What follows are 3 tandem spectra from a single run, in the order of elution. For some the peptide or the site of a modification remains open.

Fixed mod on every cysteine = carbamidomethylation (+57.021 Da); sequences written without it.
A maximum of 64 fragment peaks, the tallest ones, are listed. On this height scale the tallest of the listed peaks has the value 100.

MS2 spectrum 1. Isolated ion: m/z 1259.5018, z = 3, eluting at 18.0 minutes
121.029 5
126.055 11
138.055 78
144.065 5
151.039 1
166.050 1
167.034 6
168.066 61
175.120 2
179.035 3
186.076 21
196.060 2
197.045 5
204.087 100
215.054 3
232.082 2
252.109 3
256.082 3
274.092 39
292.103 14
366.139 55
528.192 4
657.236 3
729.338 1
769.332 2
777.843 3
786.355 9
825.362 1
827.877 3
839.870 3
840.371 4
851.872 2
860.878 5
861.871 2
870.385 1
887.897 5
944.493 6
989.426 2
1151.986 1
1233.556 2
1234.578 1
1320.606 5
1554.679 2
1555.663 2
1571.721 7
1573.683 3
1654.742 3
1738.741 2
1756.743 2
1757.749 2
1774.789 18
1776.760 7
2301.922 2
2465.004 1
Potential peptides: {"N(HexNAc4Hex5NeuAc2)HSCEPCQTLAVR": "90%"}
Bonds covered: 5 of 12; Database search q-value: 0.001; Observed mass: 3775.484 Da
Fragment assignments: ox HexNAc 204.087, ox HexNAc fragment 138.055, ox HexNAc-2H2O 168.066, ox HexHexNAc 366.139, ox NeuAc-H2O 274.092, ox HexNAc-H2O 186.076, Y1 1774.789, ox NeuAc 292.103, Y0++ 786.355, Y0 1571.721, y(8) 944.493, ox HexNAc fragment 144.065, y(11) 1320.606, Y1++ 887.897, ox Hex2HexNAc 528.192, ox HexHexNAcNeuAc 657.236, b(2) 252.109, Y2++ 989.426, y(10) 1233.556, y(1) 175.120, y(12)++ 729.338

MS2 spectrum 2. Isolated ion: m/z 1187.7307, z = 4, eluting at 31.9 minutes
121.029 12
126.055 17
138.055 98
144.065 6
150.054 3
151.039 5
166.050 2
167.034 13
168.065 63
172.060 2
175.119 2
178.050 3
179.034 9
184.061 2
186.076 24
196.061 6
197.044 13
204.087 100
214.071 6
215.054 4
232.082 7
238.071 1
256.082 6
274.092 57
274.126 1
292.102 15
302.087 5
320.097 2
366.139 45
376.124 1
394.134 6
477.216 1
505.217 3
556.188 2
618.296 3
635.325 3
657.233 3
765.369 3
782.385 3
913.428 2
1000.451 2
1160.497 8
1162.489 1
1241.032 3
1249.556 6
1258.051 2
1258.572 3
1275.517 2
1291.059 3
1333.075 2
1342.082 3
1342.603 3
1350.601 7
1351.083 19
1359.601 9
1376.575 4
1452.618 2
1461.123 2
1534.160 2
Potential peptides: {"QQQHLFGSNVTDCSGNFCLFR, glycosylated (about 2232 Da of glycan, composition uncertain), taking the precursor as the M+1 isotope peak": "90%"}
Observed mass: 4746.894 Da
Fragment assignments: ox HexNAc 204.087, ox HexNAc fragment 138.055, ox HexNAc-2H2O 168.065, ox HexHexNAc 366.139, ox HexNAc-H2O 186.076, Y1++ 1359.601, y(9) 1160.497, ox HexNAc fragment 144.065, y(11) 1376.575, b(6)-NH3 765.369, b(4)-NH3 505.217, b(5)-NH3 618.296, b(5) 635.325, b(6) 782.385, y(1) 175.119, Y2++ 1461.123, Y0++ 1258.051, y(7) 913.428, y(8) 1000.451, y(10) 1275.517, b(20)-NH3++ 1162.489

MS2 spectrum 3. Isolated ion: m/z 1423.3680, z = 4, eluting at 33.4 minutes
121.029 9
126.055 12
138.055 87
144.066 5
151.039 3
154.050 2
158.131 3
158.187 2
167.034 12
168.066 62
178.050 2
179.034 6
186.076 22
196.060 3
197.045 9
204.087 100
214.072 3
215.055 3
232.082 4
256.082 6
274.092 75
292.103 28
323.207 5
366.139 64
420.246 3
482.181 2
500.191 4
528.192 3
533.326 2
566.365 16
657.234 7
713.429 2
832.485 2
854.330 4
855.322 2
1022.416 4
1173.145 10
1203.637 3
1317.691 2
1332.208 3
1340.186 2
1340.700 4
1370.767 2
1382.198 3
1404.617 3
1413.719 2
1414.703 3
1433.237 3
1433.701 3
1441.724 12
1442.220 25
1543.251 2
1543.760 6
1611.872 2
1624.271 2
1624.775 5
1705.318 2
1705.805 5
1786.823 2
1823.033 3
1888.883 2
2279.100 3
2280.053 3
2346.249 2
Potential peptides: unidentified
Observed mass: 5689.443 Da

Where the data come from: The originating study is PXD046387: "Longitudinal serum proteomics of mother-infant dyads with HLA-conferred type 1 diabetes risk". Biological source: Homo sapiens. Serum proteomes were profiled longitudinally in mother-infant dyads with HLA-conferred type 1 diabetes susceptibility, where infants were weaned to extensively hydrolyzed or regular infant formula. Maternal samples were taken in pregnancy, at delivery and postpartum, and infant samples from cord blood onward, to study feeding effects, dyad correlations and perinatal and age-related changes. Proteins were subjected to digestion with trypsin. Instrument: Q Exactive HF; fragmentation: HCD.